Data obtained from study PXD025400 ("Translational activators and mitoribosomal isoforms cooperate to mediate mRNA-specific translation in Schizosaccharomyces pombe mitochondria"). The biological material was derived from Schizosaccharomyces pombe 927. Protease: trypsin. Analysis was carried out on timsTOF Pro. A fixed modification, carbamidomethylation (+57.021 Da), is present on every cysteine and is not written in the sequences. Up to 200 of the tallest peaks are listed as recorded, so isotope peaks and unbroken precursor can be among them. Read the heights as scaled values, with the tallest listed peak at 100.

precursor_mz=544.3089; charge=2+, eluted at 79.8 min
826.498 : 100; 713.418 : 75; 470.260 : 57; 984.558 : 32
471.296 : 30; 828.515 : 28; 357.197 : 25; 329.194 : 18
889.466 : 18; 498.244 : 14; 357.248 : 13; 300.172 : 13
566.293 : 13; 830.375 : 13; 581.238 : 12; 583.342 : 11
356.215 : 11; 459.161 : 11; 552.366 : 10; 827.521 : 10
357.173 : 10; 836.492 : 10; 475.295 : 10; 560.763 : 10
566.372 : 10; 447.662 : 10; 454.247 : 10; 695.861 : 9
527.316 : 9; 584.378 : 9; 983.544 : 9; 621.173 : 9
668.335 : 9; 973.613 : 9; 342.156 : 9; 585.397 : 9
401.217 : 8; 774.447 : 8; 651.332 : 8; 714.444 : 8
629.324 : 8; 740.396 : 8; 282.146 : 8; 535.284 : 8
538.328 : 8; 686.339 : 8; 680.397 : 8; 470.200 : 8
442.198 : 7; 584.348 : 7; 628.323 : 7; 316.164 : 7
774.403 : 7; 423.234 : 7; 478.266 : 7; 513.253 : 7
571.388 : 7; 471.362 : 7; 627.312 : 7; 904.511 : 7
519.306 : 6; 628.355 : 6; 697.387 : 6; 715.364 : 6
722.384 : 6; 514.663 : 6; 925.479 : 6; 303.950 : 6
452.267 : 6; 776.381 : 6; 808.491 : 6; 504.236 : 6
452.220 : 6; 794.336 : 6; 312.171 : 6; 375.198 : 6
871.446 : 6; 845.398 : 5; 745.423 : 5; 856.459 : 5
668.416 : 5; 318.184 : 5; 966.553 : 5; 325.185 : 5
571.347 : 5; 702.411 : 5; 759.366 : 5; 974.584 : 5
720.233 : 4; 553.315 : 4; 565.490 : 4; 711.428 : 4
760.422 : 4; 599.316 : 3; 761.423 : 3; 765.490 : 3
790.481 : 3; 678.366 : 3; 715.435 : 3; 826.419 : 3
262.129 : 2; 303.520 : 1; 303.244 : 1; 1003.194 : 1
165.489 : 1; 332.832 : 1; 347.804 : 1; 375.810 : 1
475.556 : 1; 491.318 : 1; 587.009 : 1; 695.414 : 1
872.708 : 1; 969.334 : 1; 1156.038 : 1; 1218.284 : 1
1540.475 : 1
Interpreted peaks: y3 (357.248) | y4 (471.296) | y5 (584.378) | y6 (713.418) | y7 (826.498) | b3 (375.198) | b4 (504.236) | y6-H2O (695.414) | y7-H2O (808.491) | b3-H2O (357.197) | b5-H2O (599.316) | NLP internal (325.185) | LEL internal (356.215) | ELN internal (357.173) | LELN internal (470.260)
Candidates:
- NFLELNLPK, probability 0.99
Modifications: none; Calculated monoisotopic mass: 1086.6073 Da; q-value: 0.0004; Precursor neutral mass: 1086.603 Da; Stretches of unproven order: N1-F2, L7-K9